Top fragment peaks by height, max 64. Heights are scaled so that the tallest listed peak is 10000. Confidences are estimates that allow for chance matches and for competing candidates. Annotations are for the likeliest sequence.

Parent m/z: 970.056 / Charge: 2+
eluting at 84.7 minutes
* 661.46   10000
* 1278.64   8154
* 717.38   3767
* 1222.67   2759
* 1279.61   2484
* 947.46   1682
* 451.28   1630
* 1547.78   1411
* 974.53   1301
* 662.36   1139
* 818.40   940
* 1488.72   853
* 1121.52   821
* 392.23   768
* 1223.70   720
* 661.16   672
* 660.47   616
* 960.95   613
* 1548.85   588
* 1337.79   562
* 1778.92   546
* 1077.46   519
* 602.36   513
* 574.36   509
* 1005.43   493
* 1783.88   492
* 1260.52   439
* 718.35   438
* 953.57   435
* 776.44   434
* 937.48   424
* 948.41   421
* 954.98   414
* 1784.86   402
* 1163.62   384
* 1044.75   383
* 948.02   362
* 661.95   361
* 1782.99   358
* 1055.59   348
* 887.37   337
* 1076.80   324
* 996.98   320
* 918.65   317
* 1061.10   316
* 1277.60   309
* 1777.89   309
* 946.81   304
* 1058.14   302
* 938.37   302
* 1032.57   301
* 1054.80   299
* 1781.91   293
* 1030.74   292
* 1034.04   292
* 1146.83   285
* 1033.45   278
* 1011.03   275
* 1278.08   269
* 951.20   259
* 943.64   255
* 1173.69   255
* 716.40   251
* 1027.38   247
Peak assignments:
- y3, 661.46
- b9, 1278.64
- b4, 717.38
- y8, 1222.67
- b9+i, 1279.61
- b6-H2O, 947.46
- y1, 451.28
- y11, 1547.78
- y6, 974.53
- b5, 818.40
- b11, 1488.72
- y7, 1121.52
- b1, 392.23
- y8+i, 1223.70
- y11+i, 1548.85
- y9, 1337.79
- b3, 602.36
- a3, 574.36
- b9-H2O, 1260.52
- b4+i, 718.35
- y4, 776.44
- a6, 937.48
- b8, 1163.62
Peptide matches:
* [+304.2071]-SPIDTFPTDPIK[+304.2071] (confidence 99%)
Modifications: a TMTpro tag on the N-terminus and a TMTpro tag on K12
Chemical formula: C77[13C]14H145N15[15N]4O26
Calculated mass: 1938.0959 Da
Share of listed intensity explained: 73%
Cleavages seen: 8 of 11
Residues the ladder does not order: P2-I3, P7-T8, P10-I11

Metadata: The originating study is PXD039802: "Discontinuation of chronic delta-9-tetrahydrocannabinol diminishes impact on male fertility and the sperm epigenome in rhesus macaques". This one is from Macaca mulatta. Sample conditions: run type: fraction series; material: seminal fluid; mixed conditions: pre-THC, moderate THC, heavy THC and post-discontinuation samples plus pooled reference. Cleavage enzyme: trypsin. Which instrument? Orbitrap Fusion. Fragment tolerance: 0.5 m/z.